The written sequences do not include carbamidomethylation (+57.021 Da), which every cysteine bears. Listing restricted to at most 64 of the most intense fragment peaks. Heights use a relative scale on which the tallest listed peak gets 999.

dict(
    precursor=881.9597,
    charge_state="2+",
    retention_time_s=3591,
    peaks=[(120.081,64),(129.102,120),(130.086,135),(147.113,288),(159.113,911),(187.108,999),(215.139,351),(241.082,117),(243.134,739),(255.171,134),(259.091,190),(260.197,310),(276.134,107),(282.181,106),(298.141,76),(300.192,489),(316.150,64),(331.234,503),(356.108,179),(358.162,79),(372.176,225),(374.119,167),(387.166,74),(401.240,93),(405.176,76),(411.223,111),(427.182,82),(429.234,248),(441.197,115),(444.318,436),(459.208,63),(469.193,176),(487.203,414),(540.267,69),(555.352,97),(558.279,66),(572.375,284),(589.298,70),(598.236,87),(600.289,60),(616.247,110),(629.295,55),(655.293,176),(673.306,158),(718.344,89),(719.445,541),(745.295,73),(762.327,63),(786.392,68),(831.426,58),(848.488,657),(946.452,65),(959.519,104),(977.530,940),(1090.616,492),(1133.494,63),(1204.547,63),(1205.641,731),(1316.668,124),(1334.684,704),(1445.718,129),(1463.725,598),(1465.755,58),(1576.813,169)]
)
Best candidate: SVIEEDLEEFQLALK, 99%
PTMs: none
Matched intensity: 89%
Neutral mass: 1761.905 Da
Ion assignments:
120.081,immonium F
129.102,y1-H2O+
130.086,y1-NH3+
147.113,y1+
159.113,a2+
187.108,b2+
215.139,internal IE-CO
241.082,internal EE-H2O
243.134,internal IE
259.091,internal EE
260.197,y2+
276.134,internal FQ
282.181,b3-H2O+
300.192,b3+
331.234,y3+
356.108,internal EED-H2O
358.162,internal EDL
372.176,internal IEE
374.119,internal EED
387.166,internal EFQ-H2O
401.240,a4+
405.176,internal EFQ
411.223,b4-H2O+
429.234,b4+
444.318,y4+
487.203,internal IEED
540.267,b5-H2O+
555.352,y5-NH3+
558.279,b5+
572.375,y5+
655.293,b6-H2O+
673.306,b6+
719.445,y6+
786.392,b7+
848.488,y7+
959.519,y8-H2O+
977.530,y8+
1090.616,y9+
1205.641,y10+
1316.668,y11-H2O+
1334.684,y11+
1445.718,y12-H2O+
1463.725,y12+
1576.813,y13+

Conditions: The material is from Homo sapiens. How were the ions fragmented? By HCD.